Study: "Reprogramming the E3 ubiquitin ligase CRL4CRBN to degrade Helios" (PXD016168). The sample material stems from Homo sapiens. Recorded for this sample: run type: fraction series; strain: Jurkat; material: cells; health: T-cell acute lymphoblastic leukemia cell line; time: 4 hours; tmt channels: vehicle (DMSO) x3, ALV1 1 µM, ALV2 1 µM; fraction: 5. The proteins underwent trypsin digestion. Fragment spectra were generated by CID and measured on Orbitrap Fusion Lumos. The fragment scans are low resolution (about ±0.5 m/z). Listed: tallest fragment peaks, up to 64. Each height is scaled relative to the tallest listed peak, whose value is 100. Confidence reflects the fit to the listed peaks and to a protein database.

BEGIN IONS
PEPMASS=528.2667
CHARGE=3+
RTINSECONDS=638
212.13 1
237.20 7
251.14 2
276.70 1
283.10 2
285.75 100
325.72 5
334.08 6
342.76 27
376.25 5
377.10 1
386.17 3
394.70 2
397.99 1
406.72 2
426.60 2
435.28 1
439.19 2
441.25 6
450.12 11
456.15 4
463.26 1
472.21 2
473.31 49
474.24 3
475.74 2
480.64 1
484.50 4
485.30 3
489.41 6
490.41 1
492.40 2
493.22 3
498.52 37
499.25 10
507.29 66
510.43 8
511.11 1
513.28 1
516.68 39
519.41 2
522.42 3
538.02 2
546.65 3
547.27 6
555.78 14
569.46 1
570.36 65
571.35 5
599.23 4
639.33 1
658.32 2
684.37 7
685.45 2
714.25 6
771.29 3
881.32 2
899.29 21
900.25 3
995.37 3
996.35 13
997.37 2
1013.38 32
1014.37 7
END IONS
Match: HLSTC[Carbamidomethyl]DGQNPPK[TMT6plex]
Confidence in the match: 99%
Modified residues: carbamidomethylation on C5 and a TMT 6/10/11-plex tag on K12
Chemical formula: C63[13C]4H108N19[15N]O22S
Calculated monoisotopic mass: 1581.7772 Da
Share of listed intensity explained: 72%
Bond coverage: 8 of 11
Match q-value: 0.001
Taxon: Homo sapiens
Neutral mass: 1581.778 Da
Fragment assignments: 376.25 (y1), 473.31 (y2), 237.20 (y2^2), 570.36 (y3), 285.75 (y3^2), 684.37 (y4), 342.76 (y4^2), 439.19 (b4), 599.23 (b5), 714.25 (b6), 771.29 (b7), 386.17 (b7^2), 899.29 (b8), 450.12 (b8^2), 1013.38 (b9), 507.29 (b9^2), 555.78 (b10^2), 995.37 (b9-H2O), 996.35 (b9-NH3), 377.10 (y1 iso1), 474.24 (y2 iso1), 571.35 (y3 iso1), 685.45 (y4 iso1), 900.25 (b8 iso1), 997.37 (b9-NH3 iso1), 1014.37 (b9 iso1)